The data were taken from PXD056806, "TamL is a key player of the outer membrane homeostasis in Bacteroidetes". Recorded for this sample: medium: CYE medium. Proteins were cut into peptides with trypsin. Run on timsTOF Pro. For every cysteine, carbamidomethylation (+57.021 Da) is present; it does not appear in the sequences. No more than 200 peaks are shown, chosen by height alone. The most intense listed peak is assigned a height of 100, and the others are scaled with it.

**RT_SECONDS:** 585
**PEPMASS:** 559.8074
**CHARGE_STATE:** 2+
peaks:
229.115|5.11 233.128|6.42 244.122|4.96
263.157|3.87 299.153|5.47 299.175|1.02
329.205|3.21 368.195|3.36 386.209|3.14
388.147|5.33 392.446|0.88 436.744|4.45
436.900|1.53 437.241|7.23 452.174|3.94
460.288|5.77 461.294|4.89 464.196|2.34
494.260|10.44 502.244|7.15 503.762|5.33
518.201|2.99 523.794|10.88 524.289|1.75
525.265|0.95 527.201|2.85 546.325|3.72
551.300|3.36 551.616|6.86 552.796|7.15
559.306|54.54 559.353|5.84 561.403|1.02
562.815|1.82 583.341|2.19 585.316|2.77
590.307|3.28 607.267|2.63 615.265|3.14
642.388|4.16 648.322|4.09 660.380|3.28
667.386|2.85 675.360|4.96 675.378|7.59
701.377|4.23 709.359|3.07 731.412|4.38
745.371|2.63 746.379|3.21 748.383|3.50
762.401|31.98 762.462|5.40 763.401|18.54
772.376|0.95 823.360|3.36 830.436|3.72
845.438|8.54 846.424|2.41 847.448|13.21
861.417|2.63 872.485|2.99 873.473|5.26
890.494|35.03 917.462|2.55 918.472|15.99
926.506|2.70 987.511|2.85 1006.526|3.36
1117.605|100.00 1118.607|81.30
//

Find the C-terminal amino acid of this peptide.
Lysine (K)

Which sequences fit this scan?
IDKSETALNK
Confidence: high
Close rivals: none close

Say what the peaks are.
229.12 b(2), 436.74 y(8)-H2O++, 437.24 y(8)-NH3++, 494.26 y(9)-H2O++, 546.33 y(5), 551.30 precursor-NH3++, 675.36 y(6), 745.37 b(7), 762.40 y(7), 763.40 y(7) isotope, 872.49 y(8)-H2O, 873.47 y(8)-NH3, 890.49 y(8), 987.51 y(9)-H2O, 1118.61 precursor

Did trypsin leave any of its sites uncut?
1 missed: after K3.

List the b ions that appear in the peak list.
b2 and b7.

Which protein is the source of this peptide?
DUF3667 domain-containing protein (Fjoh_4660, A5FAV8), residues 111 to 120.

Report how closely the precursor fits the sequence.
With a calculated m/z of 559.8062, the error comes to +2.1 ppm.